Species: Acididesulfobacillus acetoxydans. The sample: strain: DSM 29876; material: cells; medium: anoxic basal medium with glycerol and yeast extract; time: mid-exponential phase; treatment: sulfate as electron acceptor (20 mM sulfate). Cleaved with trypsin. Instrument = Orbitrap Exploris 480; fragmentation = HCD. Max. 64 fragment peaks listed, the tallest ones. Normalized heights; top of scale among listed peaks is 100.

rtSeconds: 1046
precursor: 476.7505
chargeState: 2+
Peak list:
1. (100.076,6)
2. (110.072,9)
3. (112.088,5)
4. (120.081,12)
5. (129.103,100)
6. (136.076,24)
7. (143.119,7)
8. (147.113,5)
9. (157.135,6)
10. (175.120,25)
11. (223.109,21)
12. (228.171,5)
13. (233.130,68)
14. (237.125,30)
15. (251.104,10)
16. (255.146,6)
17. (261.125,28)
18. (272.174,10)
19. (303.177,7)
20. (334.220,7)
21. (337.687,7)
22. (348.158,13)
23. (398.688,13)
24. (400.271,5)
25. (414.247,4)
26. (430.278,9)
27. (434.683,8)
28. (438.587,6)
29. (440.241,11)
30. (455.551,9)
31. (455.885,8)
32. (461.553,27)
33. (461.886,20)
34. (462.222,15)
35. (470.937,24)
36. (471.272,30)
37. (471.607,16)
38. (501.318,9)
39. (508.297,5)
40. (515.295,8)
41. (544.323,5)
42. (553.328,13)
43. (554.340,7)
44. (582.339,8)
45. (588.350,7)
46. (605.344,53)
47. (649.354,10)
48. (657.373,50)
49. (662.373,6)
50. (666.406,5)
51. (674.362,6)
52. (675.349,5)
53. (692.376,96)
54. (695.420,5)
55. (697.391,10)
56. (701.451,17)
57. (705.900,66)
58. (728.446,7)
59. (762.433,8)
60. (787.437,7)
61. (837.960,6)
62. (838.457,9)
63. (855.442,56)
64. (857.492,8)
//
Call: PYSPYGLR
Est. probability: 0.98
Runners-up: none
Modifications: none
Matched intensity: 36%
Backbone bonds with an ion: 5 of 7
From protein: GTP cyclohydrolase 1 type 2 homolog (DEACI_4038, A0A8S0Y4T4)
Location: 284-291
Protein's organism: Acididesulfobacillus acetoxydans
Residues the ladder does not order: Y5-L7
Peak identities: y1 (175.120), y4 (508.297), y5 (605.344), y5++ (303.177), y6 (692.376), y7 (855.442), b2 (261.125), b3 (348.158), y6-H2O (674.362), y6-NH3 (675.349), y6-H2O++ (337.687), a2 (233.130), Imm-R-NH3 (112.088), Imm-Y (136.076)